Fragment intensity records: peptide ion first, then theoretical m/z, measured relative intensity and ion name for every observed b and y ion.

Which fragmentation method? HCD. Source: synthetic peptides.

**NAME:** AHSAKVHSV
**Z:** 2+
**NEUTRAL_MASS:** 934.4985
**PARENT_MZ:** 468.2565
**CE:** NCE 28
m/z  Rel. Int.  label
209.103  100  b2
342.177  20  y3
366.201  21  b7^2
409.717  19  b8^2
432.738  37  y8^2
640.378  18  y6
727.410  71  y7
END

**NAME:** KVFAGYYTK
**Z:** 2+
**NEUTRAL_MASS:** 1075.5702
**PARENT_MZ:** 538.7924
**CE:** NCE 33
m/z  Rel. Int.  label
147.113  12  y1
228.171  9  b2
248.160  20  y2
375.239  2  b3
411.224  24  y3
446.276  1  b4
503.298  1  b5
631.309  21  y5
666.361  8  b6
702.346  28  y6
829.424  5  b7
849.414  100  y7
930.472  5  b8
948.483  38  y8
END

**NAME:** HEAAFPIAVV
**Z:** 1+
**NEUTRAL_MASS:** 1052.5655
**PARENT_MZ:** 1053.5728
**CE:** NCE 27
m/z  Rel. Int.  label
267.109  10  b2
338.146  5  b3
409.183  19  b4
498.329  20  y5
556.251  100  b5
645.397  12  y6
653.304  6  b6
766.388  24  b7
787.471  2  y8
837.425  37  b8
936.494  50  b9
END

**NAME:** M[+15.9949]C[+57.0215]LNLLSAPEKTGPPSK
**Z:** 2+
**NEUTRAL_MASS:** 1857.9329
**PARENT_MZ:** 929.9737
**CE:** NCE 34
m/z  Rel. Int.  label
147.113  5  y1
234.145  2  y2
308.073  57  b2
331.198  11  y3
421.157  43  b3
428.250  52  y4
470.759  2  y9^2
485.272  39  y5
535.200  34  b4
586.320  34  y6
648.284  33  b5
714.414  18  y7
716.352  6  b13^2
719.899  3  y14^2
761.368  3  b6
776.441  3  y15^2
843.457  2  y8
856.456  2  y16^2
940.510  100  y9
1011.547  38  y10
1098.579  85  y11
1211.663  53  y12
1324.747  18  y13
1438.790  20  y14
1551.874  7  y15
END

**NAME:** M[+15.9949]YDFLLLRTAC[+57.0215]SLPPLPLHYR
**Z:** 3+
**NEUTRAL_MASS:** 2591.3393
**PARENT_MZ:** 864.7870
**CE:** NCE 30
m/z  Rel. Int.  label
175.119  3  y1
311.106  10  b2
343.193  6  y5^2
426.133  9  b3
448.261  6  y7^2
496.787  100  y8^2
573.201  6  b4
585.305  5  b9^2
620.823  2  b10^2
685.378  18  y5
686.285  3  b5
798.462  5  y6
799.370  4  b6
840.954  6  y14^2
895.515  27  y7
897.496  8  y15^2
954.038  11  y16^2
992.568  83  y8
1010.580  10  y17^2
1068.555  3  b8
1084.114  10  y18^2
1141.628  13  y19^2
1240.639  5  b10
1600.786  18  b13
END

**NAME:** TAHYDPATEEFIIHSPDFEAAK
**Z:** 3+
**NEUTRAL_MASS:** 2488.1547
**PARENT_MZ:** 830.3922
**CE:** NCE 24
m/z  Rel. Int.  label
147.113  45  y1
218.150  13  y2
289.187  13  y3
501.238  45  y9^2
557.780  39  y10^2
558.236  40  b10^2
565.298  22  y5
614.322  20  y11^2
631.770  42  b11^2
687.856  17  y12^2
688.312  36  b12^2
744.854  15  b13^2
777.378  54  y7
813.383  100  b14^2
856.899  35  b15^2
864.410  98  y8
962.939  20  b17^2
1001.469  91  y9
1114.553  40  y10
1262.532  21  b11
1375.616  26  b12
1488.701  21  b13
END

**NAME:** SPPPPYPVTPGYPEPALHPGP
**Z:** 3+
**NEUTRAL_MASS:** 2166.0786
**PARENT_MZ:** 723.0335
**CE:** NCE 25
m/z  Rel. Int.  label
116.071  26  y1
185.092  12  b2
270.145  15  y3
344.692  13  y7^2
457.740  84  y9^2
616.309  75  y12^2
639.314  17  b6
666.833  14  y13^2
688.378  59  y7
835.435  20  b8
914.473  100  y9
936.483  71  b9
1026.515  9  b20^2
1090.557  30  b11
1231.611  11  y12
1253.620  44  b12
END